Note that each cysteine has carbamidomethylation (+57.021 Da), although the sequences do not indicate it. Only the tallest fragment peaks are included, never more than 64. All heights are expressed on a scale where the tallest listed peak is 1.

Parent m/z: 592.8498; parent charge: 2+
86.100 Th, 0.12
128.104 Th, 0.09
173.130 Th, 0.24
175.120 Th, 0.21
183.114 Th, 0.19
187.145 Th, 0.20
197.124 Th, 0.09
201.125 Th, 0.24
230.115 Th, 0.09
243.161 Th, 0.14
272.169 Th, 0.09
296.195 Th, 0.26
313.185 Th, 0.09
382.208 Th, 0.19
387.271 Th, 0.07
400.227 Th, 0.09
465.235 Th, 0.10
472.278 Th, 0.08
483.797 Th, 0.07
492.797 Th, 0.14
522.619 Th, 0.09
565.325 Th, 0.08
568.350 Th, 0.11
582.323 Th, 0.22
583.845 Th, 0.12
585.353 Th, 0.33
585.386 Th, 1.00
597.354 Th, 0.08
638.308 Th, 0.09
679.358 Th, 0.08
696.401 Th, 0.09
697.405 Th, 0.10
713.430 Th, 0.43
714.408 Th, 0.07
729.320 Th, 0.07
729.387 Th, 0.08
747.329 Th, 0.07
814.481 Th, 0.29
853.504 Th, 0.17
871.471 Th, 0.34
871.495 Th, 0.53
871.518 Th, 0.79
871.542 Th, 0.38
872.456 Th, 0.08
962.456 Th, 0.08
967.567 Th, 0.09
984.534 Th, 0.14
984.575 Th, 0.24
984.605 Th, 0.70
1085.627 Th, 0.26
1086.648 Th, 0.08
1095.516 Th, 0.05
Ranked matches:
  VTLGTQPTVLR, probability 0.99
Modifications: none
Theoretical neutral mass: 1183.6925 Da
Explained intensity: 40%
Backbone bonds with an ion: 7 of 10
From protein: DNA damage-binding protein 1 (DDB1, Q16531)
Species: Homo sapiens
Measured neutral mass: 1183.685 Da
Ion assignments: {"173.130": "a2", "175.120": "y1", "183.114": "b2-H2O", "201.125": "b2", "296.195": "b3-H2O", "387.271": "y3", "472.278": "b5", "483.797": "y9-H2O 2+", "492.797": "y9 2+", "568.350": "y5-NH3", "582.323": "b6-H2O", "583.845": "precursor-H2O 2+", "696.401": "y6-NH3", "713.430": "y6", "814.481": "y7", "853.504": "y8-H2O", "871.495": "y8", "967.567": "y9-NH3", "984.575": "y9", "1085.627": "y10"}

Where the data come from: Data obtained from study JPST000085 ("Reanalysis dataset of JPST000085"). Organism of origin: Homo sapiens. The sample: strain: 585A1 induced pluripotent stem cell line; material: cells. Digestion was done with trypsin. Measured on TripleTOF 5600.